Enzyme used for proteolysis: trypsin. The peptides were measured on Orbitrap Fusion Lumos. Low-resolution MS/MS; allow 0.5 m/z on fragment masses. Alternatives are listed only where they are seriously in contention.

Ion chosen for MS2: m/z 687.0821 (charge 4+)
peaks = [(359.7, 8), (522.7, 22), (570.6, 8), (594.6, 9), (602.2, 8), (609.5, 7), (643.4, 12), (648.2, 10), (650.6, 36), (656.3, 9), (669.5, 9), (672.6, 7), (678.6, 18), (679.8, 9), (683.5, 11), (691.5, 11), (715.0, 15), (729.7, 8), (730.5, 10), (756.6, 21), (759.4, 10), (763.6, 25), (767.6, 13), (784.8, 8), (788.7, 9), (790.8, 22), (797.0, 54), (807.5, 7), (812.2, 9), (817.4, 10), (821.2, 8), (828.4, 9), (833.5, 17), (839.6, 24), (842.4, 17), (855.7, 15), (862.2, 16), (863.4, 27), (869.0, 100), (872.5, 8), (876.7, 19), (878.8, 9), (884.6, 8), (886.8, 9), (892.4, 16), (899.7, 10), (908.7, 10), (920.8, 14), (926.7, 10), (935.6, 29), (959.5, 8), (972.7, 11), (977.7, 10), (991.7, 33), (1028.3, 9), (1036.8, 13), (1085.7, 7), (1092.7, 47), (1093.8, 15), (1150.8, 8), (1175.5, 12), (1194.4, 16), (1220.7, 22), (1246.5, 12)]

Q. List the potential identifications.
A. AASESLDQEDRDAHQTDIIQYIAR - almost certain

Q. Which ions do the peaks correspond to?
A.
y5 650.6
y12^2+ 715.0
y18^3+ 729.7
y6 763.6
y7 876.7
b17-18^2+ 926.7
b17^2+ 935.6
y16^2+ 972.7
y8 991.7
y17^2+ 1036.8
y9 1092.7
y9 M+1 1093.8
y19^2+ 1150.8
y20^2+ or b21^2+ 1194.4
y10 1220.7

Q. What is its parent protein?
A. Voltage-dependent calcium channel beta subunit-associated regulatory protein (CBARP, A0ABM5EMC3), residues 326 to 349.

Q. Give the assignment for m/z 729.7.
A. At m/z 729.7: y18^3+, corresponding to the last 18 residues (DQEDRDAHQTDIIQYIAR), charge 3+.